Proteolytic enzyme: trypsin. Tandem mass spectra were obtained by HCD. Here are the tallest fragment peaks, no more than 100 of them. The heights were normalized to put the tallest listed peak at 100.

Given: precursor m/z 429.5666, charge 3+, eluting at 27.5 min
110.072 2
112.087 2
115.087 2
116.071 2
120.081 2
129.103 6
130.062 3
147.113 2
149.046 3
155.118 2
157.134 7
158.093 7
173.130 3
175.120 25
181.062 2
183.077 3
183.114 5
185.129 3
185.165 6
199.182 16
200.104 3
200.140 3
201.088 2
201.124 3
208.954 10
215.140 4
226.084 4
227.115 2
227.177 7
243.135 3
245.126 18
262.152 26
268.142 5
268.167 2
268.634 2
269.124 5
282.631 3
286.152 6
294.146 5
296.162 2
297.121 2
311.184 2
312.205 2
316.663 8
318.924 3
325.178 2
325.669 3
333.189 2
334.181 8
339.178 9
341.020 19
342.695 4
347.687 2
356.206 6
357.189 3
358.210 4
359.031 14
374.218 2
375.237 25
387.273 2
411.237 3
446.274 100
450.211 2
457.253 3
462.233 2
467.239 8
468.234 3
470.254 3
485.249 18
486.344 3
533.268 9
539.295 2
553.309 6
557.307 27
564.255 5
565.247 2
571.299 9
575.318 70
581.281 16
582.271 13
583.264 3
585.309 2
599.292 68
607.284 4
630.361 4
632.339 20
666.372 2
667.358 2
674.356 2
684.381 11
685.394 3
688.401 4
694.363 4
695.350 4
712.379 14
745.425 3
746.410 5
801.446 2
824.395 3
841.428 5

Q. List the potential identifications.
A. ERAQNLEAISR
ID confidence: secure, 99%

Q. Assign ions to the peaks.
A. y1 (175.120) | y2 (262.152) | y3 (375.237) | y4 (446.274) | y5 (575.318) | y6 (688.401) | b2 (286.152) | b3 (357.189) | b4 (485.249) | b5 (599.292) | b6 (712.379) | b7 (841.428) | y1-NH3 (158.093) | y2-NH3 (245.126) | y3-NH3 (358.210) | y5-H2O (557.307) | b2-H2O (268.142) | b2-NH3 (269.124) | b3-H2O (339.178) | b4-H2O (467.239) | b5-H2O (581.281) | b5-NH3 (582.271) | b6-H2O (694.363) | b6-NH3 (695.350) | b6-H2O 2+ (347.687) | b7-NH3 (824.395) | a4 (457.253) | a5 (571.299) | a6 (684.381) | int AI-CO (157.134) | int IS-CO (173.130) | int EA-H2O (183.077) | int IS-H2O (183.114) | int AI (185.129) | int AQ (200.104) | int EA (201.088) | int IS (201.124) | int LE-CO (215.140) | int LE (243.135) | int RAQ (356.206) | imm R-NH3 (112.087)

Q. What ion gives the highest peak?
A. At m/z 446.274 the ion is y4, which denotes the last 4 residues (AISR), charge 1+.

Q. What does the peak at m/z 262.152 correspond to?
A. m/z 262.152 represents y2, namely the last 2 residues (SR), charge 1+.

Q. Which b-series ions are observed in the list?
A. b2, b3, b4, b5, b6 and b7.

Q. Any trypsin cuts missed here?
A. missed=1; after R2.